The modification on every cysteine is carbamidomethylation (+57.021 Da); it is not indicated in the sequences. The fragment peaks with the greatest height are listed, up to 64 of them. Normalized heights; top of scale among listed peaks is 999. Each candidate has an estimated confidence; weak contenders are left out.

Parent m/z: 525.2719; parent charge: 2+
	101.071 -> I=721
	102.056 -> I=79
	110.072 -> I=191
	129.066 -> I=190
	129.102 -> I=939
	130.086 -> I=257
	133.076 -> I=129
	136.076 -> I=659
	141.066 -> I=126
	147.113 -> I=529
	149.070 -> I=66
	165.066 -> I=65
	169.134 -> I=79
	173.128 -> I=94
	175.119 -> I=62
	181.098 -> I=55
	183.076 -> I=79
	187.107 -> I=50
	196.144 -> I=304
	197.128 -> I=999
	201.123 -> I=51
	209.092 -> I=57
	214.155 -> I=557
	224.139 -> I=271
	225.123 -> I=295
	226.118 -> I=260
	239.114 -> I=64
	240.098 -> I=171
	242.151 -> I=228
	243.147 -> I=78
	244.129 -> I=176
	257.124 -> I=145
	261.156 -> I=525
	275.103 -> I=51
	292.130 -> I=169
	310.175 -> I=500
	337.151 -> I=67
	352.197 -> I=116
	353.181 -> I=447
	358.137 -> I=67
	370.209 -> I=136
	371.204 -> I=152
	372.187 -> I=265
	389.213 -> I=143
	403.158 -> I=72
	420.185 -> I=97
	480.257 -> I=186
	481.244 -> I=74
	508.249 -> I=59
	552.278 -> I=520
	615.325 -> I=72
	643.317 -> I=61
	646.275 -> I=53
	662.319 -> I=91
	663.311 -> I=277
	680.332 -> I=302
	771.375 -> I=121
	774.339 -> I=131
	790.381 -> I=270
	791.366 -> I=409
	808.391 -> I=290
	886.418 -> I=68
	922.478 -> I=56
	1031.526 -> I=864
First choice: QLQQYQNK, 99%
PTMs: none
Molecular formula: C45H72N14O15
Monoisotopic mass: 1048.5302 Da
Precursor error: -0.9 ppm
Backbone bonds with an ion: 6 of 7
From protein: Periplakin isoform X1 (ppl, A0AC58IPA3)
Protein positions: 1743-1750
Measured neutral mass: 1048.529 Da
Peaks accounted for: 129.102 [y1-H2O], 101.071 [a1], 136.076 [Imm-Y], 214.155 [a2], 147.113 [y1], 261.156 [y2], 552.278 [y4], 353.181 [b3-NH3], 791.366 [y6-NH3], 680.332 [y5], 225.123 [b2-NH3], 808.391 [y6], 663.311 [y5-NH3], 224.139 [b2-H2O], 372.187 [y3-NH3], 130.086 [y1-NH3], 242.151 [b2], 480.257 [b4-H2O], 244.129 [y2-NH3], 292.130 [QY internal], 371.204 [y3-H2O], 257.124 [QQ internal], 389.213 [y3], 370.209 [b3], 771.375 [b6-H2O], 352.197 [b3-H2O], 420.185 [QQY internal], 243.147 [y2-H2O], 481.244 [b4-NH3], 643.317 [b5-H2O]

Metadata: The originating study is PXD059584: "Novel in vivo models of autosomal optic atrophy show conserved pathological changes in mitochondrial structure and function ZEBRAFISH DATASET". Sample source (organism): Danio rerio. Experimental condition: material: larval heads. Peptides were generated by digestion with trypsin. The instrument in this experiment was Q Exactive. Fragment peaks have been charge-reduced to 1+ wherever their charge could be determined.